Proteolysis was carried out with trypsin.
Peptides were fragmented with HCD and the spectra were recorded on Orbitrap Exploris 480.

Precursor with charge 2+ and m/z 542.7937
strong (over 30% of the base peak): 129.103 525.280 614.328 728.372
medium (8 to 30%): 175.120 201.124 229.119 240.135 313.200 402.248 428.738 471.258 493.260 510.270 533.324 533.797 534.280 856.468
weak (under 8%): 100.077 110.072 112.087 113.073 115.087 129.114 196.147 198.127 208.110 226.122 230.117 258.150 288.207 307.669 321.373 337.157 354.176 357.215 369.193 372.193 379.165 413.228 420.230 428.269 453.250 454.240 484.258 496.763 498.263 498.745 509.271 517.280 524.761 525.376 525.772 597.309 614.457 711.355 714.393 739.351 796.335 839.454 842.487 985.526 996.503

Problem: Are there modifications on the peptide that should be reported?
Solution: No, none.

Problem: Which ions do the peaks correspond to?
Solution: y1 +R (175.120); y3 +LN (402.248); y4 +D (517.280); y5 +P (614.328); y5^2 (307.669); y6 +N (728.372); y7 +K (856.468); y7^2 (428.738); y8^2 +E (493.260); b2 +VE (229.119); b3 +K (357.215); b4 +N (471.258); y8-18^2 (484.258); b4-18 (453.250); a2 (201.124); parent-17^2 (534.280); int. EKN-18 (354.176); int. EKN (372.193); R-17 immonium (112.087); R immonium (129.114)

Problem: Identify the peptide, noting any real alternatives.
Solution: VEKNPDLNR [0.99]